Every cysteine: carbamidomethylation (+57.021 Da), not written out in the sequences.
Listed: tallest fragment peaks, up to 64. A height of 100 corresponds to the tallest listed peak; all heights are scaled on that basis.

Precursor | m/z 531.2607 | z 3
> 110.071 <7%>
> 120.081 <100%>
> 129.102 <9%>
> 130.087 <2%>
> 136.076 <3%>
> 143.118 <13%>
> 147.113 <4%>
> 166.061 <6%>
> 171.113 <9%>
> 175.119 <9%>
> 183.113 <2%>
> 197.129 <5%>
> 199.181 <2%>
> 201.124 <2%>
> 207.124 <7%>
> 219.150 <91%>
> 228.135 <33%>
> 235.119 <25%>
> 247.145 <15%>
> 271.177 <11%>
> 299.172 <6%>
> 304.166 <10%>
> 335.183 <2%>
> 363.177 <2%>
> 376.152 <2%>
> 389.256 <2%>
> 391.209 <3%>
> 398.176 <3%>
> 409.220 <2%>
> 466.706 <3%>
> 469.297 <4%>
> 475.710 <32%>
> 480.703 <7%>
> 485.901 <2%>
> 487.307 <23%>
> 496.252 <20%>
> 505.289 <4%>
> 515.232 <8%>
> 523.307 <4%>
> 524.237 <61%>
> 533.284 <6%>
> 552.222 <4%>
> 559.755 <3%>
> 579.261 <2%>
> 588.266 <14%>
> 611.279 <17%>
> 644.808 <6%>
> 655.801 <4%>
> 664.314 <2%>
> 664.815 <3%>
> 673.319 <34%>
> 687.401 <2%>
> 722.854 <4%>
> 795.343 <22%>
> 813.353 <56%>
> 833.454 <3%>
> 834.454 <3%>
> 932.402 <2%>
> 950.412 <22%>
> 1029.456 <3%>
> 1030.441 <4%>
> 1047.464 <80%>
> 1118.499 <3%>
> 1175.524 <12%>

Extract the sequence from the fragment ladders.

Precursor m/z = 531.2607, charge = 3+, neutral mass = 1590.760 Da.

The y series is read from the C-terminus and starts from water plus a proton (19.018):
y1 175.119: +156.101 = R
y3 409.220: +234.101 = a gap that fits A + Y, or F + S, or H + P (order open)
y4 496.252: +87.032 = S
y5 611.279: +115.027 = D
y ion 813.353: +202.074 = a gap that fits A + M, or D + S (order open)
y ion 950.412: +137.059 = H
y ion 1047.464: +97.052 = P
y ion 1118.499: +71.035 = A
y ion 1175.524: +57.025 = G
What remains between the final y ion and the whole peptide (MH+)? 416.24 = an unread stretch

Stepping through the b ions from the N-terminus, beginning from a proton (1.007):
b2 247.145: +246.138 = a gap that fits F + V (order open)
b3 304.166: +57.021 = G

Given the precursor mass, the b ion at 304.166 and the y ion at 1175.524 break bonds that are 113.08 apart: L/I

So far the sequence reads [246.138]GLGAPH[202.074]DS[234.101]R, with masses in place of the unread parts. L = Leu or Ile.

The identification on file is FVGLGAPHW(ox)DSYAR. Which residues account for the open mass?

Gap 246.138 -> FV (246.137)
Gap 202.074 -> W(ox) (202.074)
Gap 234.101 -> YA (234.100)
The peptide's calculated mass is 1590.758 Da.

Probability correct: 99%
Peak identities:
imm. F: 120.081
a2: 219.150
y8: 1047.464
y8++: 524.237
y6: 813.353
y12++: 673.319
internal-GLG: 228.135
y7++: 475.710
internal-PH: 235.119
y7: 950.412
y6-H2O: 795.343
y4: 496.252
y5: 611.279
b2: 247.145
y10++: 588.266
internal-GL-CO: 143.118
y10: 1175.524
b3: 304.166
internal-GL: 171.113
y1: 175.119
y8-H2O++: 515.232
internal-PH-CO: 207.124
imm. H: 110.071
y11++: 644.808
internal-GLGA: 299.172
internal-PHW(ox)D: 552.222
y8-NH3: 1030.441
y13++: 722.854
y8-H2O: 1029.456
y9++: 559.755
y12-H2O++ M+1: 664.815
y7-H2O++: 466.706
y6-H2O++: 398.176
y9: 1118.499
imm. Y: 136.076
y3-H2O: 391.209
y10-H2O++: 579.261
y12-H2O++: 664.314
y7-H2O: 932.402
internal-GAPH: 363.177
y3: 409.220